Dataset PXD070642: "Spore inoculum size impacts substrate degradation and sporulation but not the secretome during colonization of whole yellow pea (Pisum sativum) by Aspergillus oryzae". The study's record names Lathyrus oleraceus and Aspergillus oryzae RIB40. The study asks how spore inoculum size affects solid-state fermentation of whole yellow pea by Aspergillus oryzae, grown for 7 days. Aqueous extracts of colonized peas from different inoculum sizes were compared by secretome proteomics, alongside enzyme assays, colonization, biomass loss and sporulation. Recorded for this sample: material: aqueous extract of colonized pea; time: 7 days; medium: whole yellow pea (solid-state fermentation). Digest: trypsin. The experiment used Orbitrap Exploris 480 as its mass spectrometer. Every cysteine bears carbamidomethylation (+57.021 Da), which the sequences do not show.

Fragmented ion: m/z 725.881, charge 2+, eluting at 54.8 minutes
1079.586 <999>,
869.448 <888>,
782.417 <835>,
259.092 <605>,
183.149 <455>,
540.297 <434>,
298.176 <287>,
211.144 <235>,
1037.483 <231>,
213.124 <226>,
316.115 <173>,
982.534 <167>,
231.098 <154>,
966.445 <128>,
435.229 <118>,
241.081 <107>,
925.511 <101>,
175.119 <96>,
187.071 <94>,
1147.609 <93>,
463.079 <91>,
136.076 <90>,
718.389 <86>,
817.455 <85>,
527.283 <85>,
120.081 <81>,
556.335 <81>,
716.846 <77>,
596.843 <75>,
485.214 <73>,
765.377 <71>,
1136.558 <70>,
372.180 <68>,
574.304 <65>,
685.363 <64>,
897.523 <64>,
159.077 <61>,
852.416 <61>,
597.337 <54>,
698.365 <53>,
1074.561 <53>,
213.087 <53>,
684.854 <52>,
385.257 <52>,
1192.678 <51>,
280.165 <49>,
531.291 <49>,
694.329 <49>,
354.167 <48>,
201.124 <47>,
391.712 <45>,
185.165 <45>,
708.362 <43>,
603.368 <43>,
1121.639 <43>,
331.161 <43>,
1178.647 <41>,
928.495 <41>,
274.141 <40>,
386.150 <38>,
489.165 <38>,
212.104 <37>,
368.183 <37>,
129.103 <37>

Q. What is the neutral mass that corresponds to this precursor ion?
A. Result 1449.747 Da; calc: (m/z − 1.00728) × 2.

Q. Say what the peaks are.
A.
175.12 y1 +R
385.26 y3 +PL
685.36 y6 +EGN
782.42 y7 +P
391.71 y7^2
869.45 y8 +S
435.23 y8^2
982.53 y9 +I
1079.59 y10 +P
540.30 y10^2
1192.68 y11 +L
596.84 y11^2
259.09 b2 +EE
372.18 b3 +L
852.42 y8-NH3
531.29 y10-H2O^2
241.08 b2-H2O
354.17 b3-H2O
231.10 a2
159.08 int(EG-CO)
183.15 int(LP-CO)
187.07 int(EG)
201.12 int(IS)
211.14 int(LP)
212.10 int(NP)
280.17 int(PIS-H2O)
298.18 int(PIS)

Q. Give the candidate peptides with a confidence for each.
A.
* EELPISPEGNPLR [firm]

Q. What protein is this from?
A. DNA, SC005 (AO090005001384, Q2UQ56, Aspergillus oryzae), residues 313 to 325.